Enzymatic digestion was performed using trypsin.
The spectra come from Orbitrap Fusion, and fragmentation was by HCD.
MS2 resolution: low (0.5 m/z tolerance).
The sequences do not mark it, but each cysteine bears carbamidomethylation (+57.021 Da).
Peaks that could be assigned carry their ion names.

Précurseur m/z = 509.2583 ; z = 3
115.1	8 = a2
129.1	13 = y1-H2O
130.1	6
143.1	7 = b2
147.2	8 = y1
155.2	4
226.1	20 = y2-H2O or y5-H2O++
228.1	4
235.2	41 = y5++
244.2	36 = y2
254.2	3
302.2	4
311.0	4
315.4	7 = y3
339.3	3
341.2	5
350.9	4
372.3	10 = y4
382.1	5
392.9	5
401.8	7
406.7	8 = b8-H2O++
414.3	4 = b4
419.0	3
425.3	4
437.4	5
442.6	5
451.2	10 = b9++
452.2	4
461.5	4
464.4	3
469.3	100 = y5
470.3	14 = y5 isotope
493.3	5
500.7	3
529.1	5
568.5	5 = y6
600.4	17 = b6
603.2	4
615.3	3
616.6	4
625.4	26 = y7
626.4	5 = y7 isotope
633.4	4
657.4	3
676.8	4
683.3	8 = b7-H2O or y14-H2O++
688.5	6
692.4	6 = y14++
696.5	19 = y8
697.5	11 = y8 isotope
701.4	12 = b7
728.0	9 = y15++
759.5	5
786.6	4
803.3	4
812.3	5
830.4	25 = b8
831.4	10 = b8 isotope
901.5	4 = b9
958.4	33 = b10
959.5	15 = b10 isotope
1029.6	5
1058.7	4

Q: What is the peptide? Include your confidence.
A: AADRADTEAGVPGAPK
Probability: 99%